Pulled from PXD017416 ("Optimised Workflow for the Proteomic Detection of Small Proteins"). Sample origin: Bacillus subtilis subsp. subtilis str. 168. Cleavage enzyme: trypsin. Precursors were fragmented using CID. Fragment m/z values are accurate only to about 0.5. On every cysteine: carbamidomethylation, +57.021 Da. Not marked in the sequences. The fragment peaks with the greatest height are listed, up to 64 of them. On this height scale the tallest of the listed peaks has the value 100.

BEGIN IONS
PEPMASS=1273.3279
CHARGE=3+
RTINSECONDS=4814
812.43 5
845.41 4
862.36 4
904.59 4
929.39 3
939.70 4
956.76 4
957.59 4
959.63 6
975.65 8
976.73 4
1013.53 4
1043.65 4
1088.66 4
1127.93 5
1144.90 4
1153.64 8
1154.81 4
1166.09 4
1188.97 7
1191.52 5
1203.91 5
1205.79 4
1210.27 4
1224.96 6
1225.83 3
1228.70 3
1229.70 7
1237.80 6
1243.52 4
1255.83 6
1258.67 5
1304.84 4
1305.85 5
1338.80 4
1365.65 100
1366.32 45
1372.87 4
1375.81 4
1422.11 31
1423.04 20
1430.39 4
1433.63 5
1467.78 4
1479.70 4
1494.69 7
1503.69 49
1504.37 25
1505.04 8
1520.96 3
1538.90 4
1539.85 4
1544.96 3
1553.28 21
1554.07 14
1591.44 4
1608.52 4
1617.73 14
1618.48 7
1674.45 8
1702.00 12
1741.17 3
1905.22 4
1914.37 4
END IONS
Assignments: 1305.85 y13; 959.63 y18^2+; 1365.65 y25^2+; 1422.11 y26^2+; 1503.69 y27^2+; 1553.28 y28^2+; 1617.73 y29^2+; 1674.45 y30^2+; 812.43 b7; 975.65 b8; 957.59 b8-H2O; 976.73 b8 M+1
Putative peptide: ELDILEVYLPEQLSEEELRTIVN[Deamidated]ETIAEVGASSK
How sure: 25%
Other possibilities: another sequence or form (75%)